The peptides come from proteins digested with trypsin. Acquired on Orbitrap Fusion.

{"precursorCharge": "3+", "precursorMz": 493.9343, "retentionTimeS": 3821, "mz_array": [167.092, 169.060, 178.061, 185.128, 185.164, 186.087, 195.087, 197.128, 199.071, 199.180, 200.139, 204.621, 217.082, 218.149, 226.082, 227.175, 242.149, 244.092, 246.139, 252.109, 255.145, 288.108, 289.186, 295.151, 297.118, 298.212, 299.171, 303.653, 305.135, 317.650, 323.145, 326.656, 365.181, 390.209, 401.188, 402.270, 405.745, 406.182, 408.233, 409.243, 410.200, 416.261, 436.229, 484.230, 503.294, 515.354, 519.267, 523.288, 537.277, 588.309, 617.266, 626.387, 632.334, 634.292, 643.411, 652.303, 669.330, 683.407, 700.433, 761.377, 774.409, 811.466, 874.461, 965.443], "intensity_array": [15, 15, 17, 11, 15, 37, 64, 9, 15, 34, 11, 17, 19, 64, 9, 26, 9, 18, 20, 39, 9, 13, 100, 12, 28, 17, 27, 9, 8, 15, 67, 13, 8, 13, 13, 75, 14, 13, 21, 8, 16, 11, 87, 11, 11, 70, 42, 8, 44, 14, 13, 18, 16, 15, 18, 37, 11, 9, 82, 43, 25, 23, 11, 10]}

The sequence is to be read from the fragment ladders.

The neutral mass calculated from the precursor m/z 493.9343 and charge 3+ is 1478.781 Da.

y ladder, read from the C-terminal end, beginning with water plus a proton (19.018):
y2 218.149: +199.131 = perhaps A + K (order unknown)
y3 289.186: +71.037 = A
y4 402.270: +113.084 = L/I
y5 515.354: +113.084 = L/I
y6 643.411: +128.057 = Q
y7 700.433: +57.022 = G
Taking the last y ion from MH+ leaves 779.36 = a gap that this step does not resolve

b series, N-terminal end first, starting from the mass of a proton (1.007):
b2 195.087: +194.080 = perhaps G + H (order unknown)
b3 252.109: +57.022 = G
b4 323.145: +71.036 = A
b5 436.229: +113.084 = L/I
b6 537.277: +101.048 = T
b7 652.303: +115.026 = D
b 965.443: +313.140 = a gap that this step does not resolve

Between the cleavages of b 652.303 and y 700.433, by the precursor mass: 128.06 = Q

That gives [194.080]GALTDQGQLLA[199.131]; these steps do not settle the rest. L is written for L/I.

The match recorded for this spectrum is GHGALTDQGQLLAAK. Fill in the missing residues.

194.080 = GH (calculated 194.080)
199.131 = AK (calculated 199.132)
The whole peptide comes to 1478.784 Da, against 1478.781 measured.

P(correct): 0.99
Peak assignments:
| m/z | ion |
|---|---|
| 167.092 | a2 |
| 185.128 | AL internal |
| 186.087 | QG internal |
| 195.087 | b2 |
| 199.071 | TD-18 internal |
| 199.180 | LL-28 internal |
| 200.139 | y2-18 |
| 217.082 | TD internal |
| 218.149 | y2 |
| 227.175 | LL internal |
| 242.149 | QL internal |
| 244.092 | DQ internal |
| 252.109 | b3 |
| 289.186 | y3 |
| 295.151 | a4 |
| 298.212 | LLA internal |
| 299.171 | GQL internal |
| 305.135 | b4-18 |
| 317.650 | b7-18^2+ |
| 323.145 | b4 |
| 326.656 | b7^2+ |
| 402.270 | y4 |
| 408.233 | a5 |
| 436.229 | b5 |
| 515.354 | y5 |
| 519.267 | b6-18 |
| 537.277 | b6 |
| 626.387 | y6-17 |
| 634.292 | b7-18 |
| 643.411 | y6 |
| 652.303 | b7 |
| 683.407 | y7-17 |
| 700.433 | y7 |
| 811.466 | y8-17 |
| 965.443 | b10 |